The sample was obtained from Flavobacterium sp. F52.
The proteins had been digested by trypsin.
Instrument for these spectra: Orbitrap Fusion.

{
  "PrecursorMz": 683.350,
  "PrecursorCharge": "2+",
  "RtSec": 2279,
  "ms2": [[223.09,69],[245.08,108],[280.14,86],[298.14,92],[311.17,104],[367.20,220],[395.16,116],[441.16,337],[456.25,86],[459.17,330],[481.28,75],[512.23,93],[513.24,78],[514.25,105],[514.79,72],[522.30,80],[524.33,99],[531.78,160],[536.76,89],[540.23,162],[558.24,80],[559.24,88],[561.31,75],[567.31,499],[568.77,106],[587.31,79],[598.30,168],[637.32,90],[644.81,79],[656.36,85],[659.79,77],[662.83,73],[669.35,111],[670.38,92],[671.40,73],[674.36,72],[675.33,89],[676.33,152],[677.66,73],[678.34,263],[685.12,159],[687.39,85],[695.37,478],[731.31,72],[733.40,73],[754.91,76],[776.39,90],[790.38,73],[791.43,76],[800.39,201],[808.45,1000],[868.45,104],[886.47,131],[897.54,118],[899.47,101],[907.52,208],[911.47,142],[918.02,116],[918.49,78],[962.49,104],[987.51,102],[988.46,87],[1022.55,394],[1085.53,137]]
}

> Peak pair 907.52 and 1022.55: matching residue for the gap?
Here the gap is 115.03, a match for aspartate (D) with its residue mass of 115.03.

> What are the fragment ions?
367.20 = y3 | 567.31 = y5 | 695.37 = y6 | 808.45 = y7 | 907.52 = y8 | 1022.55 = y9 | 561.31 = y10++ | 245.08 = b2 | 459.17 = b4 | 558.24 = b5 | 678.34 = y6-NH3 | 791.43 = y7-NH3 | 441.16 = b4-H2O | 540.23 = b5-H2O

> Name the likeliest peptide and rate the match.
* EDVDVLQSLYGK - 0.99

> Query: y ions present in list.
y3, y5, y6, y7, y8, y9 and y10.

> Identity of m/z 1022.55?
m/z 1022.55: y9, the last 9 residues (DVLQSLYGK), charge 1+.

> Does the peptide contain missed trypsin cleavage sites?
No missed sites.

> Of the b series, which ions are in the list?
b2, b4 and b5.